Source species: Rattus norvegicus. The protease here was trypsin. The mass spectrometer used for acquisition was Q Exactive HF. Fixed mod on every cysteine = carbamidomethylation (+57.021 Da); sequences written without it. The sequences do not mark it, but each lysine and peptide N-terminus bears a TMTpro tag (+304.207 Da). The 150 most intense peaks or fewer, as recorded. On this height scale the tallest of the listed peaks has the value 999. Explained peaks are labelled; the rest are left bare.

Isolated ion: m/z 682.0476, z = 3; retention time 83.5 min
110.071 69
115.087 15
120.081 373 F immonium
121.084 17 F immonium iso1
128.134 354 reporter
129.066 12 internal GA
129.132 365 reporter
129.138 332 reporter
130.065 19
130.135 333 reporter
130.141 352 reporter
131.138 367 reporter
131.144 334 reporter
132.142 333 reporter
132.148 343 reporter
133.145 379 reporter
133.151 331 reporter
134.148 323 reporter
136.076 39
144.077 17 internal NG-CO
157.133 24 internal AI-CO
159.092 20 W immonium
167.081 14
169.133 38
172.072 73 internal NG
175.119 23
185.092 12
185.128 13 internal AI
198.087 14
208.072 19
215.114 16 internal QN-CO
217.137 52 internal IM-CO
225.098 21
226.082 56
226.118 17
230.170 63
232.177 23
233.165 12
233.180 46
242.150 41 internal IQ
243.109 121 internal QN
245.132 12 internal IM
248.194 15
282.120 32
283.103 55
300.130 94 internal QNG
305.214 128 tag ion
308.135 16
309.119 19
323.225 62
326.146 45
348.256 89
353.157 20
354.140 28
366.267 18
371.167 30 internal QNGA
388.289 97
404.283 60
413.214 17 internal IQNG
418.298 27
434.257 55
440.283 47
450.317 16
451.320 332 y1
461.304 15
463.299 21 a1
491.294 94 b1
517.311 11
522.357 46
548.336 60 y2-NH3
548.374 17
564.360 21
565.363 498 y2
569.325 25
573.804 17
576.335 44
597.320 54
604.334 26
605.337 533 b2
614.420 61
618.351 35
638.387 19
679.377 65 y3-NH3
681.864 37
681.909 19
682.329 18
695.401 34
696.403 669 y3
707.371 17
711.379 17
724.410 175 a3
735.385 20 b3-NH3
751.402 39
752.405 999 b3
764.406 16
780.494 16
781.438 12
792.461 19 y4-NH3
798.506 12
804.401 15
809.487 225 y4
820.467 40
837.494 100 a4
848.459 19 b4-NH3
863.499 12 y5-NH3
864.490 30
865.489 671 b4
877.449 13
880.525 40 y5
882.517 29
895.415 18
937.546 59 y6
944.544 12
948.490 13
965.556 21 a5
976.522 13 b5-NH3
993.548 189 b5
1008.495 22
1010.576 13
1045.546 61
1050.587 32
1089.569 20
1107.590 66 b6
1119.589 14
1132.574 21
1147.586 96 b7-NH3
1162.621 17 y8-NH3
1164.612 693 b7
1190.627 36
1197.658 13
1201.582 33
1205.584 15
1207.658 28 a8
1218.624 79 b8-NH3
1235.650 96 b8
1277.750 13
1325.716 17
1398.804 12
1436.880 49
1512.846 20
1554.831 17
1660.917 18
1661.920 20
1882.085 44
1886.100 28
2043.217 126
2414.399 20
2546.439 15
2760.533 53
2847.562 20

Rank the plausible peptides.
1. WNFIQNGAIMNK 0.99